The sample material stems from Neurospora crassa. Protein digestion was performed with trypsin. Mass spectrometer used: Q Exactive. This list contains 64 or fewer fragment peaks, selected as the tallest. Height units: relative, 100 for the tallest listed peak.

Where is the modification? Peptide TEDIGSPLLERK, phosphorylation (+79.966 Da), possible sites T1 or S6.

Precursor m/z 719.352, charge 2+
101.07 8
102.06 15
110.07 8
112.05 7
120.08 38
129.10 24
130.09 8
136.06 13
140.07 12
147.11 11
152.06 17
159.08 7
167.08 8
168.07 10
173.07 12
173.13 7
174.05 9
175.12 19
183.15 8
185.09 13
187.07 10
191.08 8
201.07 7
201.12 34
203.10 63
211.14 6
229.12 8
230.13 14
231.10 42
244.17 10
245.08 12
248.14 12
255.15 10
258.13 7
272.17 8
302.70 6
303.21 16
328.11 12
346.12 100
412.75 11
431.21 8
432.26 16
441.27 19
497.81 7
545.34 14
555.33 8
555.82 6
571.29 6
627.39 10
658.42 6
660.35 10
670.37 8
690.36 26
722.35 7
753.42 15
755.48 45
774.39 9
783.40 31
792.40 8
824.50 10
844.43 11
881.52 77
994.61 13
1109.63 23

It is on S6, making the peptide TEDIGS(+79.97)PLLERK. When tested against b(2) at 231.10 and b(3) at 346.12, the placement at S6 holds and the placement at T1 does not.

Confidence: 0.99
Explained peaks: 102.06 = immonium E; 129.10 = y(1)-H2O; 130.09 = y(1)-NH3; 147.11 = y(1); 183.15 = int. PL-CO; 201.12 = int. DI-CO; 203.10 = a(2); 211.14 = int. PL; 229.12 = int. DI; 231.10 = b(2); 245.08 = int. ED; 303.21 = y(2); 328.11 = b(3)-H2O; 346.12 = b(3); 412.75 = y(7)-H3PO4^2; 432.26 = y(3); 441.27 = y(8)-H3PO4^2; 497.81 = y(9)-H3PO4^2; 545.34 = y(4); 555.33 = y(10)-H3PO4^2; 658.42 = y(5); 670.37 = precursor-H3PO4^2; 755.48 = y(6); 824.50 = y(7)-H3PO4; 881.52 = y(8)-H3PO4; 994.61 = y(9)-H3PO4; 1109.63 = y(10)-H3PO4